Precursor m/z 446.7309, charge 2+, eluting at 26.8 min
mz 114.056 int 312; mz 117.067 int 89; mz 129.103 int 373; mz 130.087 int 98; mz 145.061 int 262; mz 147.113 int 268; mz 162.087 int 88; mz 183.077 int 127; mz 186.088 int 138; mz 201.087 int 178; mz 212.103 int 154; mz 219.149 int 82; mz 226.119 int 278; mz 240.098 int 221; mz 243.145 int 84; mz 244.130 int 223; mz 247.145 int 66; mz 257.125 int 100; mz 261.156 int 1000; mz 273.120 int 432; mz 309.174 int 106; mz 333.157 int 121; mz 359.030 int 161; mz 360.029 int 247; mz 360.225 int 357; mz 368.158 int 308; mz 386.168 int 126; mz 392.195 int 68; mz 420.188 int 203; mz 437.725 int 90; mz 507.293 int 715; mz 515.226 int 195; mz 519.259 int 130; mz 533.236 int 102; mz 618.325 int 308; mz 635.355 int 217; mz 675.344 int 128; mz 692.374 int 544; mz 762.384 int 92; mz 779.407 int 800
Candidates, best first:
1) [+42.0106]-ASGQFVNK	0.99
Molecular formula: C39H61N11O13 | Theoretical neutral mass: 891.4450 Da | From protein: E3 ubiquitin-protein ligase TRIM31 (TRIM31, Q9BZY9) | Neutral mass: 891.447 Da | Residues the ladder does not order: none
Matched peaks: y2 at 261.156, y7 at 779.407, y4 at 507.293, y6 at 692.374, SGQ internal at 273.120, y1-H2O at 129.103, y3 at 360.225, b1 at 114.056, y5-NH3 at 618.325, b4-H2O at 368.158, y1 at 147.113, SG internal at 145.061, y2-NH3 at 244.130, b3-H2O at 240.098, y5 at 635.355, SGQF internal at 420.188, b5-H2O at 515.226, b2 at 201.087, GQ internal at 186.088, y6-NH3 at 675.344, b2-H2O at 183.077, b4 at 386.168, GQF internal at 333.157, b5 at 533.236, y1-NH3 at 130.087, y7-NH3 at 762.384, p-H2O^2 at 437.725, SG-CO internal at 117.067, y2-H2O at 243.145, FV-CO internal at 219.149, FV internal at 247.145

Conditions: Derived from Homo sapiens. Proteins were cut into peptides with trypsin. The fragmentation method was HCD.